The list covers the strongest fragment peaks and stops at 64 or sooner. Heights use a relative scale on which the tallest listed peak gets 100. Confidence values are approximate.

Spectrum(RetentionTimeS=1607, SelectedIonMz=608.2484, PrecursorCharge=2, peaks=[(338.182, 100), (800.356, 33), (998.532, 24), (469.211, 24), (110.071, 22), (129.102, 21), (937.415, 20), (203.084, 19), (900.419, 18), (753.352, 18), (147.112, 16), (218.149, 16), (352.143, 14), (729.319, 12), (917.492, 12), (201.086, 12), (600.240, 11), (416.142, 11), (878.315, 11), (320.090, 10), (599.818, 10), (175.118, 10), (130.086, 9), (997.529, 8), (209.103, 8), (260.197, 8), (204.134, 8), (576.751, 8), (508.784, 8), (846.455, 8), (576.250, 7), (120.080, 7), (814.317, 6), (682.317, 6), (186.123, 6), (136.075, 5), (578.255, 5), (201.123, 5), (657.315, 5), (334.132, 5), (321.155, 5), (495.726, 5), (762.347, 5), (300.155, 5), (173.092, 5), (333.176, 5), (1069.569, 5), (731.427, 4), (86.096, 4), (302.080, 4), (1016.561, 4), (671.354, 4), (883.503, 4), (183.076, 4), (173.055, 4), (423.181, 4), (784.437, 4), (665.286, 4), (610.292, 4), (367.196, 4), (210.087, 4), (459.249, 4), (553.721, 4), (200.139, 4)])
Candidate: M[+15.9949]MHAEFDYR - 0.50; MM[+15.9949]HAEFDYR - 0.50
Positional isomers that this scan does not fully resolve.
Annotated peaks (first sequence):
338.182: y2
800.356: y6
469.211: y7(2+)
110.071: imm H
937.415: y7
352.143: b3-64
729.319: y5
416.142: b3
878.315: b7
175.118: y1
576.751: parent-64(2+)+i
576.250: parent-64(2+)
120.080: imm F
814.317: b7-64
136.075: imm Y
321.155: y2-17
423.181: b4-64

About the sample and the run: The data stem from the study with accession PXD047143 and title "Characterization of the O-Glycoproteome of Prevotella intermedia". Sample origin: Prevotella intermedia ATCC 25611 = DSM 20706. Sample details: strain: ATCC 25611. Protease: trypsin. Source instrument: Orbitrap Fusion Lumos.